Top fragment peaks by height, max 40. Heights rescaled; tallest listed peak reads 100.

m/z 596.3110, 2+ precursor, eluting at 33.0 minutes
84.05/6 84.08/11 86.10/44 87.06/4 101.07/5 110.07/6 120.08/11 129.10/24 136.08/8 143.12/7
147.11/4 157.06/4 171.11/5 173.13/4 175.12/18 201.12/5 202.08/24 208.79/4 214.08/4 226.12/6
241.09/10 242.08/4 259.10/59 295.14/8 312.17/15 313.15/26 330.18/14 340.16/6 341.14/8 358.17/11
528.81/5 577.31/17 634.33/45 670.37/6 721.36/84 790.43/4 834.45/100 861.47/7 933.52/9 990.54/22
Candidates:
1) SNGVLSGPSFAR | very strong
Molecular formula: C51H82N16O17
Theoretical neutral mass: 1190.6044 Da
Mass error: +2.6 ppm
Intensity explained: 75%
Peak labels:
y8	834.45
y7	721.36
b3	259.10
y6	634.33
immonium L/I	86.10
b2	202.08
y10	990.54
y1	175.12
y5	577.31
a4	330.18
immonium F	120.08
b4	358.17
b3-H2O	241.09
y9	933.52
b4-NH3	341.14
b4-H2O	340.16
LS internal	201.12
immonium N	87.06
LS-CO internal	173.13
b3-NH3	242.08

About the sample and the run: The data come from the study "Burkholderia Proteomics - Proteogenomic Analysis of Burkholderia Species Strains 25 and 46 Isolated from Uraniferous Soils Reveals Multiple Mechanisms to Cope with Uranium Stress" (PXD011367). The sample derives from Burkholderia sp. H5.7(2011). Conditions of this sample: strain: SRS-46; genome: SAMN08567954; material: cells; treatment: untreated (no uranium); dose: 0 µM uranium; time: 1 day; medium: 4 M medium with 0.04% yeast extract. Digestion: trypsin. The spectra were recorded on Q Exactive.